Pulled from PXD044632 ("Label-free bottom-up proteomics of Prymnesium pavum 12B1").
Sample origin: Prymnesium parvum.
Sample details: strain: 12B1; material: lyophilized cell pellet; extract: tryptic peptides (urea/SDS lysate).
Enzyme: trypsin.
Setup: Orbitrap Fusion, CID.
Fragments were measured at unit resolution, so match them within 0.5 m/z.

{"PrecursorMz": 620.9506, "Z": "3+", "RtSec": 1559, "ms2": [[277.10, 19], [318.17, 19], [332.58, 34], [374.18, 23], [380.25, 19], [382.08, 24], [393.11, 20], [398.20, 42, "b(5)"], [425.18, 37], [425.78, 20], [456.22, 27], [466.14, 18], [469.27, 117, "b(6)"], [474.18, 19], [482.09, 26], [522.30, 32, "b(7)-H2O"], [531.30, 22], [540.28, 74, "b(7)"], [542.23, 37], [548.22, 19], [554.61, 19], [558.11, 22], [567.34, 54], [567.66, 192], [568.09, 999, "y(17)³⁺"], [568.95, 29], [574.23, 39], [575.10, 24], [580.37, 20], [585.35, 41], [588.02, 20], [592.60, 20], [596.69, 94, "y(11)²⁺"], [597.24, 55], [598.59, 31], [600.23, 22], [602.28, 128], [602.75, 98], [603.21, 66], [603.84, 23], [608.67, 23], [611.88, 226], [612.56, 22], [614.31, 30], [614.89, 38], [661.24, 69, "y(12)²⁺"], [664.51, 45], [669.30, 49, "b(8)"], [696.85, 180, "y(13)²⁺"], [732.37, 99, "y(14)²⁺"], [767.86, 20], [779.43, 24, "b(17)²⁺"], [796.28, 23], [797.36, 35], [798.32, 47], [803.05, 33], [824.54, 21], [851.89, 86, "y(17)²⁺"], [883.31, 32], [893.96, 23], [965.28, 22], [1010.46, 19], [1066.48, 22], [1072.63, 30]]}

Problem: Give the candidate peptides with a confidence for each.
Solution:
1) ASPAAAAEPQPDAHGGEER | 99%